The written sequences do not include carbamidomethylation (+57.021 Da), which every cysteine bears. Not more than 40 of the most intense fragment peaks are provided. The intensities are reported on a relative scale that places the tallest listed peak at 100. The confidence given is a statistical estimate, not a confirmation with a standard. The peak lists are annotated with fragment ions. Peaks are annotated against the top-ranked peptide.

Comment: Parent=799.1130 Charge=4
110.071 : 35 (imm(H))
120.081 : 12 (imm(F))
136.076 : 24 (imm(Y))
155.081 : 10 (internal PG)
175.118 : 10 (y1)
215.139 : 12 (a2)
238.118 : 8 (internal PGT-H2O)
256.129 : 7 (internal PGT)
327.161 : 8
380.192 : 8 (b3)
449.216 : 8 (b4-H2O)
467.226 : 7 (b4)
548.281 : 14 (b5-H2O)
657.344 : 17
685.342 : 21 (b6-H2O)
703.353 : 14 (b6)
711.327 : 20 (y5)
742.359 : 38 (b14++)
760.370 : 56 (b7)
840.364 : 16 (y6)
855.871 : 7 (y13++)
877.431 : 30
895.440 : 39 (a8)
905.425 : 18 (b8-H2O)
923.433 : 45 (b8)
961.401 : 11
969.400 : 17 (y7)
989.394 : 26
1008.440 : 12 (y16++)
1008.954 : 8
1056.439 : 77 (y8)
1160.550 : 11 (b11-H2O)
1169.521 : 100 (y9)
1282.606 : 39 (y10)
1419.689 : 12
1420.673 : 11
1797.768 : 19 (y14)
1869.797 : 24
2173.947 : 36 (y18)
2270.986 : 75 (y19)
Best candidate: ELHSVHGYPGTFASCMHILSEETCFQR
Posterior probability: 99%
Runners-up: none
Mods: only the fixed ones
Chemical formula: C138H205N39O43S3
Error: +0.4 ppm
Intensity explained: 85%
Bond coverage: 16 of 26
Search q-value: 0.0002

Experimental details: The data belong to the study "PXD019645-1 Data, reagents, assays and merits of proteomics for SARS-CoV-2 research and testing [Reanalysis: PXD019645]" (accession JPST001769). The digestion used trypsin. Data acquired on Orbitrap Fusion Lumos.